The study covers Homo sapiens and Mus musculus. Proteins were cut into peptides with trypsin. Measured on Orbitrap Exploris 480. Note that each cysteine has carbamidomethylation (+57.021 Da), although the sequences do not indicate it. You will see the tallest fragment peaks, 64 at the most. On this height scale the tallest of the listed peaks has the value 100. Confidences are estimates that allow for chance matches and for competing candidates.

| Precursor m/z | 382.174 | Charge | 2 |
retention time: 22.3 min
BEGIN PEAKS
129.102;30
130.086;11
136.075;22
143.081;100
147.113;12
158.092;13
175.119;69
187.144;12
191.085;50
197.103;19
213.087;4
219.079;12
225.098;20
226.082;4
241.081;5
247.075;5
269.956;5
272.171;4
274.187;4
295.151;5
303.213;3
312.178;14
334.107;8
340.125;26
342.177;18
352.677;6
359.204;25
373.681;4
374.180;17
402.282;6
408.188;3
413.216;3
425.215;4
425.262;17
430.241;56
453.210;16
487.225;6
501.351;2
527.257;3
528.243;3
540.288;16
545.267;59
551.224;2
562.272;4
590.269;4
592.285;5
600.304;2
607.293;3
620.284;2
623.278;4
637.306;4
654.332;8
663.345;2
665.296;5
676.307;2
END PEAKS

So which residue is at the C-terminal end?
Residue: arginine (R).

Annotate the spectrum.
175.119 = y1 | 359.204 = y3 | 430.241 = y4 | 545.267 = y5 | 676.307 = y6 | 219.079 = b2 | 334.107 = b3 | 158.092 = y1-NH3 | 342.177 = y3-NH3 | 413.216 = y4-NH3 | 527.257 = y5-H2O | 528.243 = y5-NH3 | 191.085 = a2 | 247.075 = internal-MD

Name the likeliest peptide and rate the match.
SMDAPSR 0.99

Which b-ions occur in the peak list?
b2 and b3.

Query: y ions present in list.
y1, y3, y4, y5 and y6.

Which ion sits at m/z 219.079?
m/z 219.079 is labelled b2, which refers to the first 2 residues (SM), charge 1+.

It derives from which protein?
U2 snRNP-associated SURP motif-containing protein (U2SURP, O15042, Homo sapiens), residues 244 to 250.